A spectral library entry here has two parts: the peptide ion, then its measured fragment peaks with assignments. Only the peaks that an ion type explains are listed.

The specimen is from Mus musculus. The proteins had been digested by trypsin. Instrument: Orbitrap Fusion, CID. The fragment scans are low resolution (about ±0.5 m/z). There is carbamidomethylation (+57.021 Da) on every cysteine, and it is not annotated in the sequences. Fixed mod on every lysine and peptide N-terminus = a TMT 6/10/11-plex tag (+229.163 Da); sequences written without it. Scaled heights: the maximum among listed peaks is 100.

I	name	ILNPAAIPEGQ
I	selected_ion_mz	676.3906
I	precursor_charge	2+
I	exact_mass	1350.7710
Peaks
(412.21,3) = y4-H2O
(430.25,85) = y4
(431.32,2) = y4 13C
(543.28,6) = y5
(570.48,3) = b3
(782.53,2) = y8
(809.65,8) = b6
(922.71,100) = b7
(923.78,2) = b7 13C
(1205.87,1) = b10
Confidence in the match: 0.99

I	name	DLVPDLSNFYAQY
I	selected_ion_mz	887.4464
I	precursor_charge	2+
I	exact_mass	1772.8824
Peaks
(292.34,5) = y2-H2O
(310.32,8) = y2
(345.42,6) = b1
(363.29,4) = y3-H2O
(381.30,6) = y3
(458.43,10) = b2
(544.34,12) = y4
(557.41,100) = b3
(691.48,7) = y5
(769.60,11) = b5
(878.49,23) = parent-H2O(2+)
(969.60,8) = b7
(1083.74,8) = b8
(1200.70,5) = y10-NH3
(1217.70,89) = y10
(1218.73,10) = y10 13C
(1230.83,24) = b9
(1316.90,6) = y11
(1393.91,26) = b10
(1465.01,25) = b11
Confidence in the match: 0.99